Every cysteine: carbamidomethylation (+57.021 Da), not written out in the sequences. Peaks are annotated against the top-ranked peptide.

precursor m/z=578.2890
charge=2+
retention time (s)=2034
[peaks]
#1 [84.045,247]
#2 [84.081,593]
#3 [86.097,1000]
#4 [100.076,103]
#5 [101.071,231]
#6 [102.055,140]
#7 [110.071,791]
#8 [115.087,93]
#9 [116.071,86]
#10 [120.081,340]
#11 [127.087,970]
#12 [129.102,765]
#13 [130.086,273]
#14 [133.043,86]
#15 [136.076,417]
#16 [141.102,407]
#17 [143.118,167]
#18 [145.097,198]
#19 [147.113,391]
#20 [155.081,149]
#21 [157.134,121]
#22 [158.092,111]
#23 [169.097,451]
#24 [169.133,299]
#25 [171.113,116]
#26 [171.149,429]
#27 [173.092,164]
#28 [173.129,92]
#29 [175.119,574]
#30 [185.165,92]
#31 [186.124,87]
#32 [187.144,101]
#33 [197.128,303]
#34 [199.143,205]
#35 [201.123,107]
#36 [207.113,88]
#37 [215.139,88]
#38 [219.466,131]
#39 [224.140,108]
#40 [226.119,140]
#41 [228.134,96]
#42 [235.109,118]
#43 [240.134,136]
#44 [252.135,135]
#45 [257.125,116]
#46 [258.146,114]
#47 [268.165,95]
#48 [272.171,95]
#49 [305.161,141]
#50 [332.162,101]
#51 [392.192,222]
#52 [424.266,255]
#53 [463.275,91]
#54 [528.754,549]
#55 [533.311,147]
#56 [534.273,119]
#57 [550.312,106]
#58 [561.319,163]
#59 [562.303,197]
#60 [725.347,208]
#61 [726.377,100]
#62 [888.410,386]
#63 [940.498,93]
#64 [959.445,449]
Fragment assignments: 147.113 -> y1, 725.347 -> y6, 888.410 -> y7, 959.445 -> y8, 528.754 -> y9^2, 197.128 -> b2, 268.165 -> b3, 129.102 -> y1-H2O, 130.086 -> y1-NH3, 169.133 -> a2, 332.162 -> int(PAY), 84.045 -> Q-NH3 immonium, 84.081 -> K-NH3 immonium, 101.071 -> Q immonium, 120.081 -> F immonium, 136.076 -> Y immonium
Top hit: VPAYSQDTFK (99%)
Modified residues: none; Elemental formula: C53H78N12O17; Backbone bonds with an ion: 5 of 9; Protein match: Dolichyl-diphosphooligosaccharide--protein glycosyltransferase subunit 1 (RPN1, P04843); Location: 206-215; Taxon: Homo sapiens; Precursor neutral mass: 1154.563 Da; Termini: one end was not made by the enzyme

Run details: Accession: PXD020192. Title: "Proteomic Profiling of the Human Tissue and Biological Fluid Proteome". Sample from Homo sapiens. Sample details: material: medulla oblongata; clinical group: normal. Protein cleavage by trypsin. Measured on Q Exactive HF (HCD).